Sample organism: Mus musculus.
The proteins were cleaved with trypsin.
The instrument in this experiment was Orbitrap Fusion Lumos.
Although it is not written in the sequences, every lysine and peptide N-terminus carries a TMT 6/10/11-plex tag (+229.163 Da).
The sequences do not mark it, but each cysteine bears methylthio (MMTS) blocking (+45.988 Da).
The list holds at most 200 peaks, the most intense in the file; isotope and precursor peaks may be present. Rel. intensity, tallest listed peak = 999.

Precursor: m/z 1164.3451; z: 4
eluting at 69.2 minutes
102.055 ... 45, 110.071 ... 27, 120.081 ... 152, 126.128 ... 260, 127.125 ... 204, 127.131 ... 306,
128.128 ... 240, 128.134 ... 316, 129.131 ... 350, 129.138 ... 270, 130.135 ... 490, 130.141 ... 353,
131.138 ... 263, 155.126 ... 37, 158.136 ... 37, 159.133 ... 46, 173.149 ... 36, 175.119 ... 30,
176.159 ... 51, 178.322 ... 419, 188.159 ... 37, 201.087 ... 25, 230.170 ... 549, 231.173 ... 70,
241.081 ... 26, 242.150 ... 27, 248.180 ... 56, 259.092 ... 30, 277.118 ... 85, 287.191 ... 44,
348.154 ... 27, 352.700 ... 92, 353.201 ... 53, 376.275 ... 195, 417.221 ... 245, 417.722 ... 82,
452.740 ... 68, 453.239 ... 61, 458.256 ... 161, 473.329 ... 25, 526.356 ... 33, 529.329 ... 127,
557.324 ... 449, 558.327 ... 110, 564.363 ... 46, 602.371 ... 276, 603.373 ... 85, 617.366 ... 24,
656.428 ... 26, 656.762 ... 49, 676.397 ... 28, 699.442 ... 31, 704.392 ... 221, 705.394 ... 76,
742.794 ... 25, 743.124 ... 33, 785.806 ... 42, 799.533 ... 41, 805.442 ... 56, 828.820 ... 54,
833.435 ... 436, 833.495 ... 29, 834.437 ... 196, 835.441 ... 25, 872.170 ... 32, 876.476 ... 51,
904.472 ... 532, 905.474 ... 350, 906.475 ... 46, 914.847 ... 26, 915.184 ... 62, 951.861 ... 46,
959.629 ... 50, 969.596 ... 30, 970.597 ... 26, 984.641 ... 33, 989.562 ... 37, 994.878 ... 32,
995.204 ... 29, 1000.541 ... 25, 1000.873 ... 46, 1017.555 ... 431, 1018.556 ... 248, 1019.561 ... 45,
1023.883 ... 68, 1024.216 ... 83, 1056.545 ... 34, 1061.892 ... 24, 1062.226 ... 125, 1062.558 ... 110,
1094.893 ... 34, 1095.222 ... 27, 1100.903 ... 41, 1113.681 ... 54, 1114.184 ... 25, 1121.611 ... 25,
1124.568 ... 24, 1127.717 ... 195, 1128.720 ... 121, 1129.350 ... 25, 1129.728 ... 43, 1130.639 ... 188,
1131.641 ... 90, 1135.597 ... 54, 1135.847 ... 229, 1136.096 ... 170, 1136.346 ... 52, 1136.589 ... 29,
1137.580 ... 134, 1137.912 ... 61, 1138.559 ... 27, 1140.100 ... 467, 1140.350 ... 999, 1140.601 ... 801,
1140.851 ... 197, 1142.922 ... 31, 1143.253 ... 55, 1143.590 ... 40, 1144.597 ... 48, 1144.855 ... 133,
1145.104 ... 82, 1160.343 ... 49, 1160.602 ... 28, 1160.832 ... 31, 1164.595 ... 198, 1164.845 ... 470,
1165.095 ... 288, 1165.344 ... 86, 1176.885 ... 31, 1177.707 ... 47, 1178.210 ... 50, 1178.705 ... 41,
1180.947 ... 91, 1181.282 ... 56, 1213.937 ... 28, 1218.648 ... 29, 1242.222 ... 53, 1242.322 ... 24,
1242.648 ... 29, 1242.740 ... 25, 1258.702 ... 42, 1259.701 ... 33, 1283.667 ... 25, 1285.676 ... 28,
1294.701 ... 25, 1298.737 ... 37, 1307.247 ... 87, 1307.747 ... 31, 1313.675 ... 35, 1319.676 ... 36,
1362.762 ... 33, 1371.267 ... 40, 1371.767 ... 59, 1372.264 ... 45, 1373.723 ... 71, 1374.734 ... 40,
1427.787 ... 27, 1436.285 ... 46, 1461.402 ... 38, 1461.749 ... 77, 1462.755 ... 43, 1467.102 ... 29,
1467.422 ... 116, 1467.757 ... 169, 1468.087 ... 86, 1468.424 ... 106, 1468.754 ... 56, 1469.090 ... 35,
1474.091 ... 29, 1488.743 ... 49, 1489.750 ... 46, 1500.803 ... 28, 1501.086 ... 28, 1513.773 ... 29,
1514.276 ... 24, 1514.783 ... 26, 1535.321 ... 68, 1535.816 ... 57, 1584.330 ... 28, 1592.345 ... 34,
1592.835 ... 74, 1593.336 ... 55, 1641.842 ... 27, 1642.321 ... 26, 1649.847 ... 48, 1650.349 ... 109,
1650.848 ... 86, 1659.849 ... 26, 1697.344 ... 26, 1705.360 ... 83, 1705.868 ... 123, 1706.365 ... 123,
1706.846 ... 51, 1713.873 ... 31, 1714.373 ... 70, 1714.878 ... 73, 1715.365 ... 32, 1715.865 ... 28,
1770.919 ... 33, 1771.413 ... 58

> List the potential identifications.
GGNVFEALIQDDS(ph)EEEEEEEENRVLKPAKPEK [99%]

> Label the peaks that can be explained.
- y1, 376.275
- y3, 602.371
- y4, 959.629
- y6, 1127.717
- y6^2+, 564.363
- y8^2+, 799.533
- y11^3+, 656.428
- y12^3+, 699.442
- y14^2+, 1177.707
- y15^2+, 1242.222
- y17^2+, 1371.267
- y19^3+, 1000.541
- b1, 287.191
- b3, 458.256
- b4, 557.324
- b5, 704.392
- b6, 833.435
- b7, 904.472
- b8, 1017.555
- b9, 1130.639
- b10, 1258.702
- b11, 1373.723
- b12, 1488.743
- y17-17^2+, 1362.762
- y21-98^2+, 1592.345
- y22-98^2+, 1649.847
- y23-98^2+, 1713.873
- a4, 529.329
- a5, 676.397
- a6, 805.442
- a7, 876.476
- a8, 989.562
- int FEA, 348.154
- int KPA, 526.356
- imm E, 102.055
- imm F, 120.081
- intact tag, 230.170
- reporter, 126.128
- reporter, 127.125
- reporter, 127.131
- reporter, 128.128
- reporter, 128.134
- reporter, 129.131
- reporter, 129.138
- reporter, 130.135
- reporter, 130.141
- reporter, 131.138
- intact tag isotope, 231.173
- b4 isotope, 558.327
- y3 isotope, 603.373
- y11^3+ isotope, 656.762
- b5 isotope, 705.394
- b6 isotope, 834.437
- b6 2nd isotope, 835.441
- b7 isotope, 905.474
- b7 2nd isotope, 906.475
- y19^3+ isotope, 1000.873
- b8 isotope, 1018.556
- b8 2nd isotope, 1019.561
- y6 isotope, 1128.720
- y6 2nd isotope, 1129.728
- b9 isotope, 1131.641
- y14^2+ isotope, 1178.210
- y14^2+ 2nd isotope, 1178.705
- b10 isotope, 1259.701
- y17^2+ isotope, 1371.767
- y17^2+ 2nd isotope, 1372.264
- b11 isotope, 1374.734
- b12 isotope, 1489.750
- y21-98^2+ isotope, 1592.835
- y21-98^2+ 2nd isotope, 1593.336
- y22-98^2+ isotope, 1650.349
- y22-98^2+ 2nd isotope, 1650.848
- y23-98^2+ isotope, 1714.373
- y23-98^2+ 2nd isotope, 1714.878